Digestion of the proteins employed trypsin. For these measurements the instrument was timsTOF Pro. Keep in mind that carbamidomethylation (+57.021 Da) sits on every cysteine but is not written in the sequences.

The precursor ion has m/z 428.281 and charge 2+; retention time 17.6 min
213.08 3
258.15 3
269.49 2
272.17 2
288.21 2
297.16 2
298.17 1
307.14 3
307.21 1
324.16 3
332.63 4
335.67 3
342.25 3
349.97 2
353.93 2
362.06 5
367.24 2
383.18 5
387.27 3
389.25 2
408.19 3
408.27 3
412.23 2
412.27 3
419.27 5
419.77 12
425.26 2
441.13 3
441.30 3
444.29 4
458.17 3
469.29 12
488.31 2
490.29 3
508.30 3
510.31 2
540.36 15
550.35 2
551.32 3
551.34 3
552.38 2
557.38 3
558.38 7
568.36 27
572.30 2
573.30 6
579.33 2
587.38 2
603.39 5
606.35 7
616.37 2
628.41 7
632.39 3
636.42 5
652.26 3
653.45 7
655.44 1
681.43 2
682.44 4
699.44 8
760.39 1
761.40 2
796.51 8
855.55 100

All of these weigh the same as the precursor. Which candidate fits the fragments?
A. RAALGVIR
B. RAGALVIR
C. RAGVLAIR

A

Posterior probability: 0.99
Annotated peaks:
- y2, 288.21
- y3, 387.27
- b4, 412.27
- p-H2O++, 419.27
- p-NH3++, 419.77
- a5, 441.30
- y4, 444.29
- b5, 469.29
- y5-NH3, 540.36
- b6-H2O, 550.35
- b6-NH3, 551.32
- y5, 557.38
- b6, 568.36
- y6, 628.41
- b7, 681.43
- y7, 699.44
- p, 855.55